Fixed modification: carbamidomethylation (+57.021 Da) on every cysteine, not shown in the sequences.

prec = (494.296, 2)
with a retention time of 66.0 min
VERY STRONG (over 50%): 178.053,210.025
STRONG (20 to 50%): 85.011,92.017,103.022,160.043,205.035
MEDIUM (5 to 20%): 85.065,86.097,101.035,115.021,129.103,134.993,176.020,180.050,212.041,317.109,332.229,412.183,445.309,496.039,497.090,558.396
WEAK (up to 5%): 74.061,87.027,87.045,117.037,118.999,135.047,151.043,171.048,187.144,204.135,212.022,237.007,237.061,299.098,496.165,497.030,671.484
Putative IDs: {"[+43.0058]-GDTILIKGK": "80%", "none of these": "20%"}
Peaks accounted for: 74.06 -> immonium T, 86.10 -> immonium L/I, 101.04 -> b_1+, 129.10 -> y_1-H2O+, 204.14 -> y_2+, 299.10 -> b_3-H2O+, 317.11 -> b_3+, 332.23 -> y_3+, 412.18 -> b_4-H2O+, 445.31 -> y_4+, 558.40 -> y_5+, 671.48 -> y_6+

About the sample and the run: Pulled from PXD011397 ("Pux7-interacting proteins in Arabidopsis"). Species: Arabidopsis thaliana. Sample details: material: seedlings; medium: liquid GM medium; extract: GFP-Trap pull-down eluate. Protease for the digest: trypsin. Instrument: Q Exactive, HCD.